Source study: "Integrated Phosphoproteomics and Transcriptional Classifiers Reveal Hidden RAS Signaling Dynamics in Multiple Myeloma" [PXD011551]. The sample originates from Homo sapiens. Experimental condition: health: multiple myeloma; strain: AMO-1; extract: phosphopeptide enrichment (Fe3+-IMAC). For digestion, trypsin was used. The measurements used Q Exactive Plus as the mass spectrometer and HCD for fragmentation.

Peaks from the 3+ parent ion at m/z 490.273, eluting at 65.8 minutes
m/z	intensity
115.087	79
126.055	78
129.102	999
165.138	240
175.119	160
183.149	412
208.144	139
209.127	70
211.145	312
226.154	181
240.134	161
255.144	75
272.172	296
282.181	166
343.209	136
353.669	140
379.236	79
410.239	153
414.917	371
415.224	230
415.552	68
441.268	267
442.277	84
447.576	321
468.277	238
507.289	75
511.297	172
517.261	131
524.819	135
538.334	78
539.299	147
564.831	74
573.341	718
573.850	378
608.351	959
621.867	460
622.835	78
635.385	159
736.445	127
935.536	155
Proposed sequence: KPPLAQKPS[Phospho]VAPR, 0.99
PTMs: phosphorylation on S9
Calculated monoisotopic mass: 1467.7963 Da
Bonds covered: 9 of 12
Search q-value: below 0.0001
Protein: Huntingtin-interacting protein 1-related protein (HIP1R, O75146)
Position in protein: 1037-1049
Taxon: Homo sapiens
Fragment assignments: 175.119 y1; 183.149 internal-PL-CO; 208.144 b2-H2O; 209.127 b2-NH3; 211.145 internal-PL; 226.154 b2; 255.144 y2-NH3; 272.172 y2; 282.181 internal-PLA; 343.209 y3; 353.669 y6²⁺; 379.236 internal-PPLA; 410.239 internal-PLAQ; 415.224 y11³⁺; 442.277 y4; 447.576 y12³⁺; 468.277 y9-H3PO4²⁺; 507.289 internal-PPLAQ; 511.297 y5-H3PO4; 517.261 y9²⁺; 524.819 y10-H3PO4²⁺; 538.334 internal-PLAQK; 573.341 y11-H3PO4²⁺; 608.351 y6-H3PO4; 621.867 y12-H3PO4²⁺; 635.385 b6; 736.445 y7-H3PO4; 935.536 y9-H3PO4